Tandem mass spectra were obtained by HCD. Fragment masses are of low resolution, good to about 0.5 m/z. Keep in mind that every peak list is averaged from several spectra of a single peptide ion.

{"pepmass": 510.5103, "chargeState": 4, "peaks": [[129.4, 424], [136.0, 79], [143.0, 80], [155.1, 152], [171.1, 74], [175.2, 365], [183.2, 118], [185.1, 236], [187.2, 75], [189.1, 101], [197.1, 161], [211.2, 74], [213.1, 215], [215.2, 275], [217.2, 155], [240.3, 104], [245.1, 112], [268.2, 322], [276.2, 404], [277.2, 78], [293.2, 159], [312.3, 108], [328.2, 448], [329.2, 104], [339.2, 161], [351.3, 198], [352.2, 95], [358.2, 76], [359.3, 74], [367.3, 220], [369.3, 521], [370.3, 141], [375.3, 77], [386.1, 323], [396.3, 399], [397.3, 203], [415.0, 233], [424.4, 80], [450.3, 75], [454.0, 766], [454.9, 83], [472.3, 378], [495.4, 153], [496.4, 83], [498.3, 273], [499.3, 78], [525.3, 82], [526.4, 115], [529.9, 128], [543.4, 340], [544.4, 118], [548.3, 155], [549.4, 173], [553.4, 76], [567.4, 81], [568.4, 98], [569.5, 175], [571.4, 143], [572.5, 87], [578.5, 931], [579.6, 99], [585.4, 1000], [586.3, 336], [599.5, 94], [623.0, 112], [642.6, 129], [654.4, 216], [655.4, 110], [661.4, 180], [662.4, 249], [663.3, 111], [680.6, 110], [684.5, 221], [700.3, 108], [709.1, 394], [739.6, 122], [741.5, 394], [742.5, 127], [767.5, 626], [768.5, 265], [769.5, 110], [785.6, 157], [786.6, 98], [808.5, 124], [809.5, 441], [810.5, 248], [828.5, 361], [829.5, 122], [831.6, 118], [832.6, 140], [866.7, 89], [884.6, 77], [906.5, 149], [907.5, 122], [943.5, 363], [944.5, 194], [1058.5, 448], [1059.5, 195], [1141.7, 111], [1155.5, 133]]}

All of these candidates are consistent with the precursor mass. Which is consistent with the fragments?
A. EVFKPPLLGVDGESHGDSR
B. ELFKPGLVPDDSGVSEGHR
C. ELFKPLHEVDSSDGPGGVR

Candidate B: ELFKPGLVPDDSGVSEGHR.

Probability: 0.99
Peaks accounted for:
175.2 → y1
215.2 → a2
293.2 → y5++
312.3 → y2
351.3 → y3-H2O
369.3 → y3
370.3 → y3 isotope
386.1 → y11+++
415.0 → y8++
472.3 → y9++
498.3 → y4
499.3 → y4 isotope
529.9 → y10++
567.4 → y5-H2O
568.4 → y5-NH3
578.5 → y11++
585.4 → y5
586.3 → y5 isotope
654.4 → b6-H2O
684.5 → y6 or y13++
741.5 → y7
742.5 → y7 isotope
767.5 → b7-H2O
785.6 → b7
786.6 → b7 isotope
828.5 → y8
829.5 → y8 isotope
884.6 → b8
943.5 → y9
944.5 → y9 isotope
1058.5 → y10
1059.5 → y10 isotope
1155.5 → y11